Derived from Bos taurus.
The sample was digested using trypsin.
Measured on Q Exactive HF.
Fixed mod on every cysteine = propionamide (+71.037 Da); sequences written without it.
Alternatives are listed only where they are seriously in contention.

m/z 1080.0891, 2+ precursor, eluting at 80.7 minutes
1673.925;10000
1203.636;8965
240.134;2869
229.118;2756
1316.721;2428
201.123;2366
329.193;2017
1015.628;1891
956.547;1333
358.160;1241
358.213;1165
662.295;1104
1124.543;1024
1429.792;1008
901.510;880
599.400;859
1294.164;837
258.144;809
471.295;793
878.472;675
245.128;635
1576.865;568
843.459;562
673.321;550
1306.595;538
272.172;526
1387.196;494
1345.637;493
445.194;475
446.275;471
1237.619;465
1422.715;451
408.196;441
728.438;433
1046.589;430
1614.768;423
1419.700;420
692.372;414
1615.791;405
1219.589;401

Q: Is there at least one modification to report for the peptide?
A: No.

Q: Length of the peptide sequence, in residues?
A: The peptide has 19 residues.

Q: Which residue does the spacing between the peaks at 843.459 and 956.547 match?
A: Gap 113.088: leucine or isoleucine (L/I), residue mass 113.084.

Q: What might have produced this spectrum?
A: DLEKPFLLPVESVYSIPGR, 99%

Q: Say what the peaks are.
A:
* 329.193 = y3
* 692.372 = y6
* 878.472 = y8
* 1203.636 = y11
* 1316.721 = y12
* 1429.792 = y13
* 1576.865 = y14
* 1673.925 = y15
* 901.510 = y16++
* 229.118 = b2
* 358.160 = b3
* 843.459 = b7
* 956.547 = b8
* 201.123 = a2
* 240.134 = internal EK-H2O
* 245.128 = internal PF
* 258.144 = internal EK
* 358.213 = internal PFL
* 471.295 = internal PFLL

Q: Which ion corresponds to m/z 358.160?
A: The ion at m/z 358.160 is b3, corresponding to the first 3 residues (DLE), charge 1+.

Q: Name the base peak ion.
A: The peak at m/z 1673.925 is y15: the last 15 residues (PFLLPVESVYSIPGR), charge 1+.